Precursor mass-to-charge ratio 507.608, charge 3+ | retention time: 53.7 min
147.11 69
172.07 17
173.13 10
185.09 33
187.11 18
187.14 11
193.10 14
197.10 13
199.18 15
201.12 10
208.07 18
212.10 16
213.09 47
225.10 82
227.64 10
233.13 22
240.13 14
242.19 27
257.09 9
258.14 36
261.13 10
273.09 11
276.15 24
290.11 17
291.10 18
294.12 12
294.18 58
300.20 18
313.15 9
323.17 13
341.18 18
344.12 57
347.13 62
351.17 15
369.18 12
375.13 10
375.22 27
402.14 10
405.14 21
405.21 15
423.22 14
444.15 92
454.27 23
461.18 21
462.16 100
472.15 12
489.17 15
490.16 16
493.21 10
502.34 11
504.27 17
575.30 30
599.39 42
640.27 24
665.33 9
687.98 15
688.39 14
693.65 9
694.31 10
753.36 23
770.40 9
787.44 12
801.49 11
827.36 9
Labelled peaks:
ion	m/z
y4	502.34
y5 +P	599.39
y5²⁺	300.20
b6	665.33
a2	201.12
Suggested sequence: VQ[Deamidated]HEGLQEPLTLR (confidence 20%); VQHEGLQ[Deamidated]EPLTLR (confidence 5%); another sequence or form (confidence 75%)
Neutral mass: 1519.802 Da

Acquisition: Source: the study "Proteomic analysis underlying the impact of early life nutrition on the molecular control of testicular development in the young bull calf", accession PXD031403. The sample was prepared from Bos taurus. Experimental condition: material: testes parenchyma. Digestion: trypsin. Instrument and fragmentation method: Q Exactive, HCD.